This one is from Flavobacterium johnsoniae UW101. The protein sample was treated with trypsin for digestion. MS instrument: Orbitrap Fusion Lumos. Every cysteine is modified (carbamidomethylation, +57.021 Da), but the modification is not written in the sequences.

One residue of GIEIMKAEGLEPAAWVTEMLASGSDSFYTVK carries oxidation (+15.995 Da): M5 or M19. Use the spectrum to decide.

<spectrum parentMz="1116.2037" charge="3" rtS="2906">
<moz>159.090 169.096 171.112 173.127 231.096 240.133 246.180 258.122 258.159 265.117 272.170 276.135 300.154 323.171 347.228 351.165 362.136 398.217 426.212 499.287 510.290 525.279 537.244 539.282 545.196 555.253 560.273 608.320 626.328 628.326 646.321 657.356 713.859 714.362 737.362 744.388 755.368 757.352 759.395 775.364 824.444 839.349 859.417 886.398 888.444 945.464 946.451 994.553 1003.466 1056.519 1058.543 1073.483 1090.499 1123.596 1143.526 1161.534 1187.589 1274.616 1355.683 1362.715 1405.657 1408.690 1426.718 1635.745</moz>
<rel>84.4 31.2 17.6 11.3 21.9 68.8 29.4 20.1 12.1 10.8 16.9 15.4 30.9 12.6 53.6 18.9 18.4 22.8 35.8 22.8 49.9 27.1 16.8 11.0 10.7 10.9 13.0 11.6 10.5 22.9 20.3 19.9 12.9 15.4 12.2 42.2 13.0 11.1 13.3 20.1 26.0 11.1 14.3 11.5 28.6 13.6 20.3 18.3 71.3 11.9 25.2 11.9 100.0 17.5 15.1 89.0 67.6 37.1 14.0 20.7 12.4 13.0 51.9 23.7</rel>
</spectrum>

M5 bears the modification, and the peptide is GIEIM[+15.9949]KAEGLEPAAWVTEMLASGSDSFYTVK. Ion(s) b8 at 888.444, b11 at 1187.589 and b14 at 1426.718: match for M5, no match for M19.

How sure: very high, 99%
Labelled peaks:
1090.499 → y10
1161.534 → y11
159.090 → imm(W)
1003.466 → y9
240.133 → PAA internal
1187.589 → b11
347.228 → y3
1426.718 → b14
510.290 → y4
744.388 → y6
1274.616 → y12
426.212 → PAAW internal
169.096 → PA internal
300.154 → b3
246.180 → y2
888.444 → b8
525.279 → PAAWV internal
824.444 → b8-CH4SO
1058.543 → b10
1635.745 → y15
231.096 → TE internal
1362.715 → b14-CH4SO
946.451 → y8
258.122 → AW internal
657.356 → y5
362.136 → TEM internal
994.553 → b10-CH4SO
171.112 → b2
1123.596 → b11-CH4SO
537.244 → y10-NH3²⁺
276.135 → M[+15.9949]K internal
714.362 → b14²⁺ 13C
1143.526 → y11-H2O
859.417 → y7
1355.683 → b13
945.464 → b9
759.395 → b7
560.273 → b5
713.859 → b14²⁺
1405.657 → y13
1073.483 → y10-NH3
265.117 → YT internal
626.328 → PAAWVT internal